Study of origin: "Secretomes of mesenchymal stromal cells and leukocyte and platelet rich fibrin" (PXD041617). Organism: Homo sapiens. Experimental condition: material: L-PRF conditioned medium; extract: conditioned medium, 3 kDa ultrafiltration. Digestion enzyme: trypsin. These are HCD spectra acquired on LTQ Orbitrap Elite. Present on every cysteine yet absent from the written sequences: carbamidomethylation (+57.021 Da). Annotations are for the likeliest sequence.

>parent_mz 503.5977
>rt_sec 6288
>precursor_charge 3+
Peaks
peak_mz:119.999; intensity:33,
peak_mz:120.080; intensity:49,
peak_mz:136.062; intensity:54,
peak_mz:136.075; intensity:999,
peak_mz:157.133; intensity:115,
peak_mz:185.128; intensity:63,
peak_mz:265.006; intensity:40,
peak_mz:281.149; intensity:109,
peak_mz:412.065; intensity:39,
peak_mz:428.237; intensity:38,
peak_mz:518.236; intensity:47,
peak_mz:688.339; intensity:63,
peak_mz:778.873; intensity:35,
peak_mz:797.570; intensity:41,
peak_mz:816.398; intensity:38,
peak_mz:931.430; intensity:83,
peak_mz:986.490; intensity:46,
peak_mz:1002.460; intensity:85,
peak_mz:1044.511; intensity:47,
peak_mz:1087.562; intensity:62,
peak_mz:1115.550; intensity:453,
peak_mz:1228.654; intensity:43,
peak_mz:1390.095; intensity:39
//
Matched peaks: {"281.15": "y2 +YV", "185.13": "b2 +LA", "428.24": "b8++", "1115.55": "b10 +ME", "157.13": "a2", "1087.56": "a10", "518.24": "int(RTME)", "136.08": "Y immonium"}
Proposed sequence: LADQAVRTMEIYV, probability 0.90
Modifications: none
Elemental formula: C66H109N17O21S
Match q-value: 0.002
Protein match: Bridging integrator 2 (BIN2, Q9UBW5)
Location: 117-129
Protein's organism: Homo sapiens
Cleavage: one end was not made by the enzyme
Order taken from the database: L1-A2, D3-T8, M9-E10, Y12-V13